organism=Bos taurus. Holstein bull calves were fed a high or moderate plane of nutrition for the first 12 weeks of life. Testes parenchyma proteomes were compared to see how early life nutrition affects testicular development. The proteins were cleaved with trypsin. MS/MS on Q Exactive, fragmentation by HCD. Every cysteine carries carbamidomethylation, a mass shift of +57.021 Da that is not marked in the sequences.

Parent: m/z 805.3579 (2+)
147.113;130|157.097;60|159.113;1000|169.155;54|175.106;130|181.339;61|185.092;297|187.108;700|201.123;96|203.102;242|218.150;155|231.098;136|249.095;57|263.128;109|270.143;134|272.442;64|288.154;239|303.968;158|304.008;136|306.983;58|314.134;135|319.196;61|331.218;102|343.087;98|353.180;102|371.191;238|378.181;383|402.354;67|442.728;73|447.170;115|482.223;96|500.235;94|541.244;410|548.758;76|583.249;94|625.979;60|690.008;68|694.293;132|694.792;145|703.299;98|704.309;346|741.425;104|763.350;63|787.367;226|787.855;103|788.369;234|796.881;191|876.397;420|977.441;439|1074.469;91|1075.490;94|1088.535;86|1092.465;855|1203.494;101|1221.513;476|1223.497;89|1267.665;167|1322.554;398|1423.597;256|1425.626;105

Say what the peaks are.
147.11 = y1 +K | 218.15 = y2 +A | 378.18 = y3 +C | 541.24 = y4 +Y | 704.31 = y5 +Y | 876.40 = y7 +AT | 977.44 = y8 +T | 1092.47 = y9 +D | 1221.51 = y10 +E | 1322.55 = y11 +T | 1423.60 = y12 +T | 187.11 = b2 +SV | 288.15 = b3 +T | 201.12 = y2-NH3 | 1074.47 = y9-H2O | 1203.49 = y10-H2O | 703.30 = y12-H2O^2 | 270.14 = b3-H2O | 371.19 = b4-H2O | 500.24 = b5-H2O | 159.11 = a2 | 175.11 = internal TT-CO | 185.09 = internal TT-H2O | 203.10 = internal TT | 231.10 = internal TE | 447.17 = internal TTED

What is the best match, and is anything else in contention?
SVTTEDTATYYCAK (99%)

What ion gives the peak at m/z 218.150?
mz=218.150; ion=y2; description=the last 2 residues (AK), charge 1+

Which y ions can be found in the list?
y1, y2, y3, y4, y5, y7, y8, y9, y10, y11 and y12.